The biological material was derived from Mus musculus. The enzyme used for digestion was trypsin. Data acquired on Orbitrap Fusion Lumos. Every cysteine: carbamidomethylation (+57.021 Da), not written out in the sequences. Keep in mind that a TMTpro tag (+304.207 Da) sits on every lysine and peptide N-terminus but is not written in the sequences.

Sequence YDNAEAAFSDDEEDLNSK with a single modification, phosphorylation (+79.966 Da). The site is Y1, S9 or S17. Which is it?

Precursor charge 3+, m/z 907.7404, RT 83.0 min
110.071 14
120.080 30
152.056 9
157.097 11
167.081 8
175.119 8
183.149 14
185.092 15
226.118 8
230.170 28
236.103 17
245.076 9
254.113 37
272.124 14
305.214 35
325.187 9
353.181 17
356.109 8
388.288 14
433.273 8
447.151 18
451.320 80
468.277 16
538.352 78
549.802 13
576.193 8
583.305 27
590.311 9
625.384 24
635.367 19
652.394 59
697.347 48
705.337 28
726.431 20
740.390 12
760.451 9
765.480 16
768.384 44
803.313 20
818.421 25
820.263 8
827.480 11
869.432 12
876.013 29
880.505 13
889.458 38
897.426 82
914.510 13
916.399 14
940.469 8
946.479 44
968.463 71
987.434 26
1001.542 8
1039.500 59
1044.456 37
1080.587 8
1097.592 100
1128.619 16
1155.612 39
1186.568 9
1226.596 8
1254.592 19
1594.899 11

It is on S9, making the peptide YDNAEAAFS(ph)DDEEDLNSK. On the basis of b5 at 897.426, b6 at 968.463 and b7 at 1039.500, the site that fits is S9, not Y1. Localization to S9 is in line with y2 at 538.352, y3 at 652.394 and y4 at 765.480; localization to S17 is not.

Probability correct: 99%
Fragment ions: 120.080: imm. F; 245.076: DE internal; 254.113: AEA-H2O internal; 272.124: AEA internal; 305.214: whole tag; 451.320: y1; 468.277: b1; 538.352: y2; 583.305: b2; 635.367: y3-NH3; 652.394: y3; 697.347: b3; 740.390: a4; 765.480: y4; 768.384: b4; 869.432: a5; 880.505: y5; 897.426: b5; 940.469: a6; 968.463: b6; 1039.500: b7; 1186.568: b8